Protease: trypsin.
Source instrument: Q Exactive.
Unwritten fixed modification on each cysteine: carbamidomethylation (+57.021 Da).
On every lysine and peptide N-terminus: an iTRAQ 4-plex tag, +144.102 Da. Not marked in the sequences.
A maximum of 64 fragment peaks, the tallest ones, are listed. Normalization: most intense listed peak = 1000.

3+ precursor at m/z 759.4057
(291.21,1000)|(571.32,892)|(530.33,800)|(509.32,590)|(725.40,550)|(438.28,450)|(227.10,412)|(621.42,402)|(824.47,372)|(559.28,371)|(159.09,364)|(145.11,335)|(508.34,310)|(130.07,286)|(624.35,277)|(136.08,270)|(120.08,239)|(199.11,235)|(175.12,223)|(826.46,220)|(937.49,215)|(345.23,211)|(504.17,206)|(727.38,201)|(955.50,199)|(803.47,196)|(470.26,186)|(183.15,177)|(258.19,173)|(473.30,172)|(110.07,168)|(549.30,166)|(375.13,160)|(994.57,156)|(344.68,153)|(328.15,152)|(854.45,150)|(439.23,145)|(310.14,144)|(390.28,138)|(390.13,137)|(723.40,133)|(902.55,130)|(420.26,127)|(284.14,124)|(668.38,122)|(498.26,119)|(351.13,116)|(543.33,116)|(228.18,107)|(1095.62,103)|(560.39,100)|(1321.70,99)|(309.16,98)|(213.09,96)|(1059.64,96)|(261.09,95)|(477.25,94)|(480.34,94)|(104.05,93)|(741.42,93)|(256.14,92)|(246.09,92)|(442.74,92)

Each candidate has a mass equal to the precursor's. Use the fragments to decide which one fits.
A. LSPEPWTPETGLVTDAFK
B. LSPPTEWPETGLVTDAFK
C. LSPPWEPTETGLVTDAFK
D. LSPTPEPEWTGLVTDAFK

A, which is LSPEPWTPETGLVTDAFK.

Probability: 0.99
Assignments: immonium F (120.08), cleaved tag (145.11), immonium W (159.09), internal TP (199.11), internal PE (227.10), internal PW-CO (256.14), b1 (258.19), internal PW (284.14), y1 (291.21), internal TPE-H2O (310.14), internal TPE (328.15), b2 (345.23), y2 (438.28), internal PETGL (498.26), y3 (509.32), a4 (543.33), b4 (571.32), y4 (624.35), b5 (668.38), y5 (725.40), y6 (824.47), a6 (826.46), b6 (854.45), b7-H2O (937.49), b7 (955.50), y8 (994.57), y9 (1095.62), y11 (1321.70)